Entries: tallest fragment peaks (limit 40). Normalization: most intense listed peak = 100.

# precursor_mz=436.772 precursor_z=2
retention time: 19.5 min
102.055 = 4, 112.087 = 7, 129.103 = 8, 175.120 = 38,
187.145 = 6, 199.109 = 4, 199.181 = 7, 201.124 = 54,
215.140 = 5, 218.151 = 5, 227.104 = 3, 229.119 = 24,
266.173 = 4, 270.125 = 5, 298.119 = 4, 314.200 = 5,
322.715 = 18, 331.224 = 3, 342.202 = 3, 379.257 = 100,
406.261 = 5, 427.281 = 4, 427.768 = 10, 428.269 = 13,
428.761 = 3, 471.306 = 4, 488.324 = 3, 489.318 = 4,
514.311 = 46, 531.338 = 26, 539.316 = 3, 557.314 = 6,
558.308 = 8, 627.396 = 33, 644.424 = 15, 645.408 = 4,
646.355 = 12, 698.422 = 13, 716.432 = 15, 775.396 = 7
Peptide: DLISLRR
Assignment confidence: 98%
Other possibilities: nothing close
Modified residues: none
Monoisotopic mass: 871.5240 Da
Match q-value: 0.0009
Protein: DUF748 domain-containing protein (DVU_0961, Q72DG8)
Residues: 826-832
Peak labels:
- y(1) +R, 175.120
- y(2) +R, 331.224
- y(4) +SL, 531.338
- y(4)²⁺, 266.173
- y(5) +I, 644.424
- y(5)²⁺, 322.715
- y(6)²⁺ +L, 379.257
- b(2) +DL, 229.119
- b(3) +I, 342.202
- b(6) +SLR, 698.422
- y(3)-NH3, 427.281
- y(4)-NH3, 514.311
- y(5)-NH3, 627.396
- y(5)-NH3²⁺, 314.200
- a(2), 201.124
- parent-H2O²⁺, 427.768
- immonium R-NH3, 112.087

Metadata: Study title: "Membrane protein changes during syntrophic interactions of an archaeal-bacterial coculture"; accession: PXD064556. Organisms in this study: Nitratidesulfovibrio vulgaris str. Hildenborough and Methanococcus maripaludis S2. Recorded for this sample: material: whole cells; medium: CCMA medium, anaerobic, 37 °C; time: stationary phase. The protease here was trypsin. Fragment spectra were generated by HCD and measured on Orbitrap Exploris 480.